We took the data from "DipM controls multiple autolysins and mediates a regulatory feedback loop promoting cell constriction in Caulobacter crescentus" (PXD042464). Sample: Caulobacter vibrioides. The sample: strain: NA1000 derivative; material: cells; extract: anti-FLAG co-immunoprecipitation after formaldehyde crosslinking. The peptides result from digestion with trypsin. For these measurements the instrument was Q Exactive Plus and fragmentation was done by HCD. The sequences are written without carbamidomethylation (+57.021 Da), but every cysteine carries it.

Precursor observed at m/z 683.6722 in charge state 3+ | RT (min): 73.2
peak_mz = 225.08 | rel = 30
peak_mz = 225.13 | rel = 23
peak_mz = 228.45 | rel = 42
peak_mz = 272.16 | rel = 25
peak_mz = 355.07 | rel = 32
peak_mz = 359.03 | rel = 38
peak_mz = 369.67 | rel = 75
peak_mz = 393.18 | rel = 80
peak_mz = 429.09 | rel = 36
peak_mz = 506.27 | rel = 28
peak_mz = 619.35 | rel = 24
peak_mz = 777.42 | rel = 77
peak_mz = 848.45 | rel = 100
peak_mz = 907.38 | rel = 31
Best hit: FGQGFGTTEYLASALIDMK, probability 90%
Modified residues: none | Calculated monoisotopic mass: 2047.9925 Da | Precursor error: +1.1 ppm | Share of listed intensity explained: 52% | Cleavages seen: 5 of 18 | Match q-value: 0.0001 | Protein's organism: Caulobacter vibrioides | Precursor neutral mass: 2047.995 Da
Fragment annotation:
272.16	int(LAS)
393.18	y3
506.27	y4
619.35	y5
777.42	y7
848.45	y8